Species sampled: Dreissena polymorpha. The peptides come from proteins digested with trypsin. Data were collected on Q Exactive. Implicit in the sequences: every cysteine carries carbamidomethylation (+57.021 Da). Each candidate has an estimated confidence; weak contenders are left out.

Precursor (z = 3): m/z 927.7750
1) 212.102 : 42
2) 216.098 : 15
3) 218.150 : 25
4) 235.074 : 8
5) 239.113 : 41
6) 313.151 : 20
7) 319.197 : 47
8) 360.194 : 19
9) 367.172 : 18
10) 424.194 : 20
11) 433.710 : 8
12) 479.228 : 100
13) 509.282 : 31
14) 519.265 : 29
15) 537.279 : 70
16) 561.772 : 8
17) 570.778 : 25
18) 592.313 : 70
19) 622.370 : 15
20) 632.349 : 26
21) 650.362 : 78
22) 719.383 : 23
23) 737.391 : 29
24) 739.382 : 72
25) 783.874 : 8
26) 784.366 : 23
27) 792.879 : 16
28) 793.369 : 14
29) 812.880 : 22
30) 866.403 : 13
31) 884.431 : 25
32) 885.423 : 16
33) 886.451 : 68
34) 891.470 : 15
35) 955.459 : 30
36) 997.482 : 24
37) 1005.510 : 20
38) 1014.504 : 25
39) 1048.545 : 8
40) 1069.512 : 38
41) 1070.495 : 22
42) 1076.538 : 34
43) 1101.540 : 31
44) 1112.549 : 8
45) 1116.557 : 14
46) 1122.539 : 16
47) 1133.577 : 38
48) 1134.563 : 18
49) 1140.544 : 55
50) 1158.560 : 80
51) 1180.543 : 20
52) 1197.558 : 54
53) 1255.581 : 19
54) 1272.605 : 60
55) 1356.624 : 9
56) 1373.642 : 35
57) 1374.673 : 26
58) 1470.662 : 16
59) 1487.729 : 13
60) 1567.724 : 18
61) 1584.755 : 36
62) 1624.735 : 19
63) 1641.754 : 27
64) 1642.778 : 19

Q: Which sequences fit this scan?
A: HTGAGILSM(ox)ANAGPNTNGSQFFLCTAK, probability 0.99

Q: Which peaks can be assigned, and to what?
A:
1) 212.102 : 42 int(PN)
2) 216.098 : 15 int(NT)
3) 218.150 : 25 y2
4) 235.074 : 8 int(SM(ox))
5) 239.113 : 41 b2
6) 313.151 : 20 int(PNT)
7) 319.197 : 47 y3
8) 360.194 : 19 b8-H2O²⁺
9) 367.172 : 18 b4
10) 424.194 : 20 b5
11) 433.710 : 8 b9-H2O²⁺
12) 479.228 : 100 y4
13) 509.282 : 31 a6
14) 519.265 : 29 b6-H2O
15) 537.279 : 70 b6
16) 561.772 : 8 b12-H2O²⁺
17) 570.778 : 25 b12²⁺
18) 592.313 : 70 y5
19) 622.370 : 15 a7
20) 632.349 : 26 b7-H2O
21) 650.362 : 78 b7
22) 719.383 : 23 b8-H2O
23) 737.391 : 29 b8
24) 739.382 : 72 y6
25) 783.874 : 8 y14-H2O²⁺
26) 784.366 : 23 y14-NH3²⁺
27) 792.879 : 16 y14²⁺
28) 793.369 : 14 none
29) 812.880 : 22 y15-NH3²⁺
30) 866.403 : 13 none
31) 884.431 : 25 b9
32) 885.423 : 16 none
33) 886.451 : 68 y7
34) 891.470 : 15 b10-CH4SO
35) 955.459 : 30 b10
36) 997.482 : 24 y8-NH3
37) 1005.510 : 20 b11-CH4SO
38) 1014.504 : 25 y8
39) 1048.545 : 8 none
40) 1069.512 : 38 b11
41) 1070.495 : 22 none
42) 1076.538 : 34 none
43) 1101.540 : 31 y9
44) 1112.549 : 8 a12
45) 1116.557 : 14 none
46) 1122.539 : 16 b12-H2O
47) 1133.577 : 38 b13-CH4SO
48) 1134.563 : 18 none
49) 1140.544 : 55 b12
50) 1158.560 : 80 y10
51) 1180.543 : 20 b13-NH3
52) 1197.558 : 54 b13
53) 1255.581 : 19 y11-NH3
54) 1272.605 : 60 y11
55) 1356.624 : 9 y12-NH3
56) 1373.642 : 35 y12
57) 1374.673 : 26 none
58) 1470.662 : 16 y13-NH3
59) 1487.729 : 13 none
60) 1567.724 : 18 y14-NH3
61) 1584.755 : 36 y14
62) 1624.735 : 19 y15-NH3
63) 1641.754 : 27 y15
64) 1642.778 : 19 none

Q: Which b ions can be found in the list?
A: b2, b4, b5, b6, b7, b8, b9, b10, b11, b12 and b13.

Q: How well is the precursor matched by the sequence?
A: The theoretical m/z is 927.7743, which gives an error of +0.8 ppm.